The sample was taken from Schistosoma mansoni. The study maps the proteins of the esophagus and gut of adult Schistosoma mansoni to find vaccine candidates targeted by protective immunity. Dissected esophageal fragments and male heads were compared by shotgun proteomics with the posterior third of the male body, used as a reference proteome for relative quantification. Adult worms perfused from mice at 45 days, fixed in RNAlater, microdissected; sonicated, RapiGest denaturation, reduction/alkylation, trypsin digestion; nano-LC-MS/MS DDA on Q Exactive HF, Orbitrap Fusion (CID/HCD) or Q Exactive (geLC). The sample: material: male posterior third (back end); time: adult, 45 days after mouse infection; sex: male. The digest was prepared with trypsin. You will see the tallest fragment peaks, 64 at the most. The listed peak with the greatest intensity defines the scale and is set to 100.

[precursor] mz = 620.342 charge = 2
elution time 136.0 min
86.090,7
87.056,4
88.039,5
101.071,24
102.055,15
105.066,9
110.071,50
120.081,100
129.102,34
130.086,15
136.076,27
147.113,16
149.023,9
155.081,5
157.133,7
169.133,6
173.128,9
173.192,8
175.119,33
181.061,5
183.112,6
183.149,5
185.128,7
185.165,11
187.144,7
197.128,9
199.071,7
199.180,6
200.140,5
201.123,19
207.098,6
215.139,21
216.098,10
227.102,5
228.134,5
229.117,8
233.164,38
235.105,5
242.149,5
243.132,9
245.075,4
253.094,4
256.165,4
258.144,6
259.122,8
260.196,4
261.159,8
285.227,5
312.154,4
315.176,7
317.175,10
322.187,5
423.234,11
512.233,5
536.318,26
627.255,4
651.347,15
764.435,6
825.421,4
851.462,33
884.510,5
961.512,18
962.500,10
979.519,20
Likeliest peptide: FLQSLDITFR
Confidence: almost certain
Modifications: none
Formula: C58H90N14O16
Share of listed intensity explained: 55%
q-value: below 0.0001
Neutral mass: 1238.669 Da
Peak identities:
175.119  y1+
322.187  y2+
423.234  y3+
536.318  y4+
651.347  y5+
764.435  y6+
851.462  y7+
979.519  y8+
261.159  b2+
961.512  y8-H2O+
962.500  y8-NH3+
233.164  a2+
173.128  int(SL-CO)
183.112  int(SL-H2O)
187.144  int(IT-CO)
197.128  int(IT-H2O)
201.123  int(SL)
215.139  int(IT)
216.098  int(QS)
229.117  int(LD)
242.149  int(LQ)
88.039  imm D
101.071  imm Q
120.081  imm F